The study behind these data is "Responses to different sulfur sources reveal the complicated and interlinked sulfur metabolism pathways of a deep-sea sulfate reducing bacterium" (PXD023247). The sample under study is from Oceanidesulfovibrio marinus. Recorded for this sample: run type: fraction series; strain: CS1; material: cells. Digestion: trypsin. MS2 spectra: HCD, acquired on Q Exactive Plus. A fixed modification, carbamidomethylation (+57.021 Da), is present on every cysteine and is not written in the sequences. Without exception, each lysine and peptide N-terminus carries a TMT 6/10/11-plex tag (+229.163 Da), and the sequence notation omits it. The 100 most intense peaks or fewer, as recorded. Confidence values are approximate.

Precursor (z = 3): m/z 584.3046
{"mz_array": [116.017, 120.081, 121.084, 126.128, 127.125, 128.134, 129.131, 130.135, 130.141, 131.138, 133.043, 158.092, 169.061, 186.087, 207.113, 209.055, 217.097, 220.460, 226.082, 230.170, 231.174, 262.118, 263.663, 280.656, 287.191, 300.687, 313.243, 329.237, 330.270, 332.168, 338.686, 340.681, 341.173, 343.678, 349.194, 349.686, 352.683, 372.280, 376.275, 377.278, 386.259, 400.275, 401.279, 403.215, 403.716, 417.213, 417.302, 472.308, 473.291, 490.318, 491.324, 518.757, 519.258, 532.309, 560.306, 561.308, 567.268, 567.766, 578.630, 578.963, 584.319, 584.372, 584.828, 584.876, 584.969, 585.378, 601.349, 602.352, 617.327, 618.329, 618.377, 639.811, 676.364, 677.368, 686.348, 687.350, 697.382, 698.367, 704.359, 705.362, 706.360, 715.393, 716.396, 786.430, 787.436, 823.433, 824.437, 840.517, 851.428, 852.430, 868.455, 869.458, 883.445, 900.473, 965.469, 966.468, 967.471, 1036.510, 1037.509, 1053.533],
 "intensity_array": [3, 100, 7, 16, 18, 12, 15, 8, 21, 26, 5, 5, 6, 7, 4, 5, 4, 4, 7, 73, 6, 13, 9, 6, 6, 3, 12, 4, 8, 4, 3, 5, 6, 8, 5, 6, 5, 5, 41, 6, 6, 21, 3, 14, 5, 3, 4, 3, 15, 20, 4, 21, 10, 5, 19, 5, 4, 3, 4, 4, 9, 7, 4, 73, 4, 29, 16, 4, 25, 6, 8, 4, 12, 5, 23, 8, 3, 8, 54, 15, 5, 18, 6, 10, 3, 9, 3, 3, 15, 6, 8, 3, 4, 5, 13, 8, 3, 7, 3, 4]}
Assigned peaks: 376.275 -> y1; 490.318 -> y2; 618.377 -> y3; 715.393 -> y4; 786.430 -> y5; 900.473 -> y6; 287.191 -> b1; 400.275 -> b2; 560.306 -> b3; 617.327 -> b4; 704.359 -> b5; 851.428 -> b6; 965.469 -> b7; 1036.510 -> b8; 472.308 -> y2-H2O; 473.291 -> y2-NH3; 601.349 -> y3-NH3; 697.382 -> y4-H2O; 698.367 -> y4-NH3; 349.686 -> y4-NH3(2+); 883.445 -> y6-NH3; 686.348 -> b5-H2O; 372.280 -> a2; 532.309 -> a3; 676.364 -> a5; 823.433 -> a6; 578.630 -> p-NH3(3+); 158.092 -> NA-CO internal; 169.061 -> AN(-nh3) internal; 186.087 -> NA internal; 226.082 -> N(-nh3)Q internal; 262.118 -> FN internal; 120.081 -> F immonium; 133.043 -> C(cam) immonium; 230.170 -> cleaved tag; 126.128 -> tag reporter; 127.125 -> tag reporter; 128.134 -> tag reporter; 129.131 -> tag reporter; 130.135 -> tag reporter; 130.141 -> tag reporter; 131.138 -> tag reporter; 121.084 -> F immonium 13C; 231.174 -> cleaved tag 13C; 377.278 -> y1 13C; 401.279 -> b2 13C; 491.324 -> y2 13C; 561.308 -> b3 13C; 578.963 -> p-NH3(3+) 13C; 602.352 -> y3-NH3 13C; 618.329 -> b4 13C; 677.368 -> a5 13C; 687.350 -> b5-H2O 13C; 705.362 -> b5 13C; 706.360 -> b5 13C2; 716.396 -> y4 13C; 787.436 -> y5 13C; 824.437 -> a6 13C; 852.430 -> b6 13C; 966.468 -> b7 13C; 967.471 -> b7 13C2; 1037.509 -> b8 13C
Proposed peptide: GLCGSFNAN(-nh3)QNK (90%)
Modifications: ammonia loss on N9
Chemical formula: C69[13C]8H121N19[15N]2O23S
Bonds covered: 11 of 11
From protein: ATP synthase gamma chain (atpG, A0A6P1ZK43)
Position in protein: 87-98
Organism: Oceanidesulfovibrio marinus